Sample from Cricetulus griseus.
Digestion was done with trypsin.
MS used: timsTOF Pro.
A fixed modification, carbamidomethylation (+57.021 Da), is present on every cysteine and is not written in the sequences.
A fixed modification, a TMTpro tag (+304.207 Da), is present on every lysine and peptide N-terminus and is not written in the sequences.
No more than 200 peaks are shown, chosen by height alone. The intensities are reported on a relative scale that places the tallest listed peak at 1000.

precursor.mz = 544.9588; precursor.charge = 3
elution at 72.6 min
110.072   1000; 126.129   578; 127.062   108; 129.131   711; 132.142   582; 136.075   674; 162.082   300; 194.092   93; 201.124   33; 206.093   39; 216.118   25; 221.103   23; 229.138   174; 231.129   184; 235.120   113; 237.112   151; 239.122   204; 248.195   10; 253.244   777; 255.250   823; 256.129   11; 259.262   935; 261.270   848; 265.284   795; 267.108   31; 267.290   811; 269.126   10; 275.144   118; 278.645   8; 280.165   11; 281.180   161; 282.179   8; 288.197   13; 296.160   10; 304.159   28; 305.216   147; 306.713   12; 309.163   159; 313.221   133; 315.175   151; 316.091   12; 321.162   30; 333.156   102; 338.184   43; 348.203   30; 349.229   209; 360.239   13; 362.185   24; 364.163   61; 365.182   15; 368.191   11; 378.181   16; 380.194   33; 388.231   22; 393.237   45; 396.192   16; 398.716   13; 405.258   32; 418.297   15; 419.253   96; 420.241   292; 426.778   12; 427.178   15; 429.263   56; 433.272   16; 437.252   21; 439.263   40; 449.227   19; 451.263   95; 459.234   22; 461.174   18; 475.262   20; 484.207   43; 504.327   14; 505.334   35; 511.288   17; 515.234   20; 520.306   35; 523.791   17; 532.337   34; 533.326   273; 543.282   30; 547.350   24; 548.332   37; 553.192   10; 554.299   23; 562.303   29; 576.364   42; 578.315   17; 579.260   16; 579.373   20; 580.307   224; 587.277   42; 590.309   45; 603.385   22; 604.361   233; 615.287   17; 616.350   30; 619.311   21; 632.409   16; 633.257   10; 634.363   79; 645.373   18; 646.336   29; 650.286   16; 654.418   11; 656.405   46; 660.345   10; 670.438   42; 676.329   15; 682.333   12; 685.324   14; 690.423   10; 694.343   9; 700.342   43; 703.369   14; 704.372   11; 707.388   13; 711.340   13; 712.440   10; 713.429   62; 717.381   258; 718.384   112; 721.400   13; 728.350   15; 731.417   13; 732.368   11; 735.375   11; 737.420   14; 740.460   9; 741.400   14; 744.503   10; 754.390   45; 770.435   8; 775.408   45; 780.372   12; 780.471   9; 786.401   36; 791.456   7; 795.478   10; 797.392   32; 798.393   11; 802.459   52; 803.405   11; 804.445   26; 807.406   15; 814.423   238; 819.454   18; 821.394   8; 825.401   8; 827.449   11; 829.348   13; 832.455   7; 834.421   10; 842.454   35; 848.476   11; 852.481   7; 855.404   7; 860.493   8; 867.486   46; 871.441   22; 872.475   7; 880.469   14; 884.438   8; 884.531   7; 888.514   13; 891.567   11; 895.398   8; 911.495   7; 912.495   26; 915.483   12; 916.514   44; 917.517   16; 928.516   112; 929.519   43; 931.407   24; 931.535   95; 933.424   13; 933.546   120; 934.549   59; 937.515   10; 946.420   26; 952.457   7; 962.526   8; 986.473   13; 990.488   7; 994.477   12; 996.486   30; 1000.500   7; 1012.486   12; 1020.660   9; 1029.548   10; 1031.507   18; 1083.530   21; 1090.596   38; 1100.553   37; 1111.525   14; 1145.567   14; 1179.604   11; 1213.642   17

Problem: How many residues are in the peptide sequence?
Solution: Its length is 11 residues.

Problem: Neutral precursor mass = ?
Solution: 1631.855 Da, from (m/z − 1.00728) × 3.

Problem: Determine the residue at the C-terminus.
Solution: R, arginine.

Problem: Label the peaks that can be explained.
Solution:
mz,ion
338.184,y2
451.263,y3
580.307,y4
717.381,y5
814.423,y6
915.483,y7
1100.553,y9
1213.642,y10
420.241,b1
533.326,b2
604.361,b3
819.454,b5
916.514,b6
321.162,y2-17
562.303,y4-18
700.342,y5-17
797.392,y6-17
398.716,y6-18^2+
449.227,y7-18^2+
1012.486,y8-17
1083.530,y9-17
505.334,a2
576.364,a3
791.456,a5
888.514,a6
362.185,int HEL-18
364.163,int PHE
380.194,int HEL
110.072,Imm-H
136.075,Imm-Y
305.216,tag ion
126.129,reporter
129.131,reporter
132.142,reporter
718.384,y5 isotope
798.393,y6-17 isotope
917.517,b6 isotope

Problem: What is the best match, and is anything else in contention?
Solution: DIANTPHELYR
ID confidence: confident, 99%

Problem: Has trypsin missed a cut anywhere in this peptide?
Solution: Missed cleavages: none.